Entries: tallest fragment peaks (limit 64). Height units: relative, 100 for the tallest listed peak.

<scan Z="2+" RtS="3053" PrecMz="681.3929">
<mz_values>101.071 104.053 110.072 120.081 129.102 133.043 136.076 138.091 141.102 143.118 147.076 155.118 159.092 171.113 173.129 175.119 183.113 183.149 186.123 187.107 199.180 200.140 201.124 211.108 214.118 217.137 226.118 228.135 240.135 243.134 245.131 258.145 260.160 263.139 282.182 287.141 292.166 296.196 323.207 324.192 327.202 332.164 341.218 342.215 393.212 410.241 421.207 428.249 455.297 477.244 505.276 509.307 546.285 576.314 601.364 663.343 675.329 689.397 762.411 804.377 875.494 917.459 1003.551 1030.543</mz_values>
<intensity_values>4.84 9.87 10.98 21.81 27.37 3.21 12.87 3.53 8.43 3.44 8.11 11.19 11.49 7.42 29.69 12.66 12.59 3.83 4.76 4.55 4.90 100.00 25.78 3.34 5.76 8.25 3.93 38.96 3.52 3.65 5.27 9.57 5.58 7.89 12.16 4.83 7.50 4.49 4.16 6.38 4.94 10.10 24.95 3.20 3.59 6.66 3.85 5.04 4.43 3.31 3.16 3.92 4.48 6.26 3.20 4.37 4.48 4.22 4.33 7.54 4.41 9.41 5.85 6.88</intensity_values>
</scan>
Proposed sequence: NLLSVAYKNVIGA (prob. 0.99)
Mods: none
Explained intensity: 43%
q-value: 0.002
Measured neutral mass: 1360.771 Da
Cleavage: one end was not made by the enzyme
Stretches of unproven order: N1-L2, V5-Y7, K8-N9, G12-A13
Peak annotations:
- 136.08: Y immonium
- 147.08: y2+
- 200.14: a2+
- 211.11: b2-NH3+
- 228.14: b2+
- 240.14: int. SVA-H2O
- 258.15: int. SVA
- 260.16: y3+
- 323.21: b3-H2O+
- 324.19: b3-NH3+
- 327.20: int. NVI
- 341.22: b3+
- 342.22: int. KNV
- 410.24: b4-H2O+
- 421.21: int. SVAY
- 428.25: b4+
- 455.30: int. KNVI
- 477.24: int. AYKN
- 505.28: int. YKNV
- 509.31: b5-H2O+
- 601.36: y6+
- 1003.55: b9+

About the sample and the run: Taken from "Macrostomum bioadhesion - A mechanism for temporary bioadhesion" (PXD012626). Material from Macrostomum lignano was analysed. Digestion protease: trypsin. Spectra from Q Exactive, fragmentation method HCD.